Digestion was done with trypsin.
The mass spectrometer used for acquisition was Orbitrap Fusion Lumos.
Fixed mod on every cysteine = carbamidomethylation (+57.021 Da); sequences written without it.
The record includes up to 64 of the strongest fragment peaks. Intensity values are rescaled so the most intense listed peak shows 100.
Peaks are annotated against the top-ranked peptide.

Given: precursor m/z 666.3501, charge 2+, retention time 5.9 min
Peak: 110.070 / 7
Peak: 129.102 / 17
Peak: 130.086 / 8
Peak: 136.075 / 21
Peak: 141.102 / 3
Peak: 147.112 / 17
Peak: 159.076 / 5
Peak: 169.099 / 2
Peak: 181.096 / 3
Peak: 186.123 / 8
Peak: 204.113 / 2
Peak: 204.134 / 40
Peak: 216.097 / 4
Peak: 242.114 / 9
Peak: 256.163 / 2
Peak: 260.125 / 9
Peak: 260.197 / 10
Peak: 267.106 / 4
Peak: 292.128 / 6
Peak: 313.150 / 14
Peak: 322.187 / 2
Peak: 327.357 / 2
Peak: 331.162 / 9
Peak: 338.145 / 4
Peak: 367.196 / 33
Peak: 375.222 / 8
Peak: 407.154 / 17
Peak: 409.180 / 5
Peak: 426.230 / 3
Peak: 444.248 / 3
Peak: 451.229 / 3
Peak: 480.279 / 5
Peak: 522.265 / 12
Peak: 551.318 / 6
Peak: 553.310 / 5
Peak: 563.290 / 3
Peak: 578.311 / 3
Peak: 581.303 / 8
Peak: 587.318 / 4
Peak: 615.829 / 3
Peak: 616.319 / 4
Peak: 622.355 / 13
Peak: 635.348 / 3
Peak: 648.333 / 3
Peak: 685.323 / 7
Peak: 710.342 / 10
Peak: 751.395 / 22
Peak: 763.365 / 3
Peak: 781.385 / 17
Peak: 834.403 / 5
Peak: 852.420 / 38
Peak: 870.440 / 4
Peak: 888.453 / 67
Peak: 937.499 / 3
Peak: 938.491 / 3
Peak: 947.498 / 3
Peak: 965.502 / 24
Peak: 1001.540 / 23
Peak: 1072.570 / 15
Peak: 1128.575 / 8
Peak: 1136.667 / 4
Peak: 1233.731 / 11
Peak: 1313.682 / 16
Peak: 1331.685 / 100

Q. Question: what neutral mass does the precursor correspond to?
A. Subtract 1.00728 from the m/z and multiply the result by 2: 1330.686 Da.

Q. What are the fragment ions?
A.
y1+ 147.11
y2+ 204.13
y3+ 367.20
y4+ 480.28
y5+ 551.32
y6+ 622.36
y7+ 751.40
y8+ 888.45
y9+ 1001.54
y10+ 1072.57
y11++ 587.32
y12++ 615.83
b2+ 159.08
b3+ 260.13
b4+ 331.16
b5+ 444.25
b6+ 581.30
b7+ 710.34
b8+ 781.39
b9+ 852.42
b10+ 965.50
b11+ 1128.58
y1-H2O+ 129.10
y1-NH3+ 130.09
y2-H2O+ 186.12
y8-H2O+ 870.44
y11-H2O++ 578.31
b3-H2O+ 242.11
b4-H2O+ 313.15
b5-H2O+ 426.23
b6-H2O+ 563.29
b8-H2O+ 763.37
b9-H2O+ 834.40
b10-H2O+ 947.50
a6+ 553.31
p+ 1331.69
internal AAL 256.16
internal HE 267.11
internal ALH 322.19
internal HEA 338.15
internal HEAA 409.18
internal ALHE 451.23
immonium H 110.07
immonium Y 136.08

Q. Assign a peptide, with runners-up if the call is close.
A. TGTALHEAALYGK, very high, 99%